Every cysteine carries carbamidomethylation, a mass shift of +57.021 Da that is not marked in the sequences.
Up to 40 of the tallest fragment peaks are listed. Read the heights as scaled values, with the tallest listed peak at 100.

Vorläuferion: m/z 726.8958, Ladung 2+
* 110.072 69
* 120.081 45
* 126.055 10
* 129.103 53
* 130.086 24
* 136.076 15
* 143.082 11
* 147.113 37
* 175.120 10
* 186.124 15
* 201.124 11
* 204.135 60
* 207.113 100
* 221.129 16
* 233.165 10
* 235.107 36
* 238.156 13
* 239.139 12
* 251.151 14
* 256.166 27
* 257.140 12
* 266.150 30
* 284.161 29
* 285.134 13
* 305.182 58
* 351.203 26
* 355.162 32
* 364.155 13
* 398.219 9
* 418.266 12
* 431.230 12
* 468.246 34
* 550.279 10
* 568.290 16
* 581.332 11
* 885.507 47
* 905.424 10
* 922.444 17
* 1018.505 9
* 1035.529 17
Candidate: (ac)-QLFHPEQLITGK
Estimated probability: 70%
Alternatives: (ac)-QIFHPEQLITGK - 25%
Peak annotations, taking the likeliest candidate: 110.072 (imm(H)), 120.081 (imm(F)), 129.103 (y1-H2O), 130.086 (y1-NH3), 143.082 (a1), 147.113 (y1), 186.124 (y2-H2O), 204.135 (y2), 256.166 (a2), 257.140 (internal FH-CO), 266.150 (b2-H2O), 284.161 (b2), 285.134 (internal FH), 305.182 (y3), 355.162 (internal PEQ), 398.219 (internal LFH), 418.266 (y4), 431.230 (b3), 468.246 (internal PEQL), 550.279 (b4-H2O), 568.290 (b4), 581.332 (internal PEQLI), 885.507 (y8), 905.424 (b7-NH3), 922.444 (b7), 1018.505 (b8-NH3), 1035.529 (b8)

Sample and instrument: The sample originates from Homo sapiens. Experimental condition: material: ejaculated spermatozoa. Proteolysis was carried out with trypsin. Precursor fragmentation: HCD.